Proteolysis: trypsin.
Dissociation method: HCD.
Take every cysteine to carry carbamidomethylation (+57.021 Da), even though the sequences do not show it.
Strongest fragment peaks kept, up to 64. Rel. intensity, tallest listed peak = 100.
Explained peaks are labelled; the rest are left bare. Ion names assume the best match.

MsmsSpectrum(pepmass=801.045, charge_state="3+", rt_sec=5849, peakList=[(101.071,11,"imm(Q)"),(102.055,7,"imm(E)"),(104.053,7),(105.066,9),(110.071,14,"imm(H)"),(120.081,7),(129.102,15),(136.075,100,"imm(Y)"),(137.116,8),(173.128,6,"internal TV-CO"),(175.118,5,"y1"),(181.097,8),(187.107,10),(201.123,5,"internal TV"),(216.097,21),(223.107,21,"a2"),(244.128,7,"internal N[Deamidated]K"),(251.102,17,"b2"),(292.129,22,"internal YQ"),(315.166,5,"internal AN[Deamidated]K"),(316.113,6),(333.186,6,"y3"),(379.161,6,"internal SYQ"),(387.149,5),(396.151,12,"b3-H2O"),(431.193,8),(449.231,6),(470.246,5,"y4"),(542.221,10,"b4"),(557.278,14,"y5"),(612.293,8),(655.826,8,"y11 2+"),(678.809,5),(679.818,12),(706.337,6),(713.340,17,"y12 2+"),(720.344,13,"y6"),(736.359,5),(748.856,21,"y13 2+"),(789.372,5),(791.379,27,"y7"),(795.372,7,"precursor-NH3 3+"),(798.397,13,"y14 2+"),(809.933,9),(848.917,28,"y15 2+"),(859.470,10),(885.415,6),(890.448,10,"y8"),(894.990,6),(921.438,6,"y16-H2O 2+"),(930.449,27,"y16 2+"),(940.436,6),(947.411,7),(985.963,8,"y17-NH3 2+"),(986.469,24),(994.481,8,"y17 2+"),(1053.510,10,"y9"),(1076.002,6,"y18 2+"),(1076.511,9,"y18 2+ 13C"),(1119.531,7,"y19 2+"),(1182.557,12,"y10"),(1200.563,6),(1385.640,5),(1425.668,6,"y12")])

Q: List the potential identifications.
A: YSYQYTVAN[Deamidated]KEYVAYSHTGR 99%

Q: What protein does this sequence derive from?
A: Endoplasmic reticulum-Golgi intermediate compartment protein 1 (ERGIC1, Q969X5), residues 205 to 224.

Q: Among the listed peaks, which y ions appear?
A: y1, y3, y4, y5, y6, y7, y8, y9, y10, y11, y12, y13, y14, y15, y16, y17, y18 and y19.

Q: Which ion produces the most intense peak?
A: For m/z 136.075, the assignment is imm(Y): the immonium ion of tyrosine.